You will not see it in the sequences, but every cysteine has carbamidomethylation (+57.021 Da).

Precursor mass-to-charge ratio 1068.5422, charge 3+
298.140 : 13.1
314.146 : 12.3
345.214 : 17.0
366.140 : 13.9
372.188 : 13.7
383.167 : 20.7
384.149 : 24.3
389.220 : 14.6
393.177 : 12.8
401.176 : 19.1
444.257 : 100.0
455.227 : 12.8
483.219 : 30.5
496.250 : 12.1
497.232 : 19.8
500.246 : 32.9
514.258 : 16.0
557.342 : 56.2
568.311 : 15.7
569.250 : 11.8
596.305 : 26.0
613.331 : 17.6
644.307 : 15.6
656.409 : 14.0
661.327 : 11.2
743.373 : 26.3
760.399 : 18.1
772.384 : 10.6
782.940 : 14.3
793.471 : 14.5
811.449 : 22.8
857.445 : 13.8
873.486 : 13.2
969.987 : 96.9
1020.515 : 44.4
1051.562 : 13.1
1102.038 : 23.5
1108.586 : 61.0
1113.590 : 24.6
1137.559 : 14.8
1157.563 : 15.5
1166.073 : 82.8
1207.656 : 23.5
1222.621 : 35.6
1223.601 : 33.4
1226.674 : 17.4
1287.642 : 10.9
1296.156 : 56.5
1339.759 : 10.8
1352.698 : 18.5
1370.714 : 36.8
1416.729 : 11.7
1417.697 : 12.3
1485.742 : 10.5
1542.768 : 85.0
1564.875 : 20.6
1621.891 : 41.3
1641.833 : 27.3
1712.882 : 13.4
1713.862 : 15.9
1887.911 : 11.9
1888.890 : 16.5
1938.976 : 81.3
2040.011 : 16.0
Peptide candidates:
- VSNAGAIFIGAYTPEAVGDYVGGSNHVLPTAR: 0.99
Molecular formula: C143H219N39O45
Cleavages seen: 21 of 31
Order not fixed by the main ion series: V1-A4, G5-A6, P14-E15, G23-N25, P29-R32
Peak annotations: 444.257 y4+ | 969.987 y19++ | 1542.768 y15+ | 1166.073 y23++ | 1938.976 y19+ | 1108.586 y11+ | 1296.156 y25++ | 557.342 y5+ | 1020.515 y20++ | 1370.714 y13+ | 1222.621 y24++ | 500.246 b6+ | 483.219 b6-NH3+ | 1641.833 y16+ | 743.373 y14++ | 596.305 b7-NH3+ | 1207.656 y12+ | 1102.038 y21++ | 1352.698 y26++ | 760.399 b8+ | 613.331 b7+ | 2040.011 y20+ | 1157.563 y23-NH3++ | 1137.559 y22++ | 389.220 int GAIF | 793.471 y7+ | 656.409 y6+ | 372.188 b4+ | 1712.882 y17+ | 873.486 b9+ | 1051.562 y10+ | 298.140 int PEA | 393.177 int GAYT | 314.146 int NAGA | 1416.729 y28++ | 1287.642 y25-NH3++ | 1485.742 y14+

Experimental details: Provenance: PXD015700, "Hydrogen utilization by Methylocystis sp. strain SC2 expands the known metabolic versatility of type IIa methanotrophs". The sample originates from Methylocystis hydrogenophila. Sample conditions: strain: SC2; material: cells. Proteins were subjected to digestion with trypsin. The mass spectrometer used for acquisition was Q Exactive.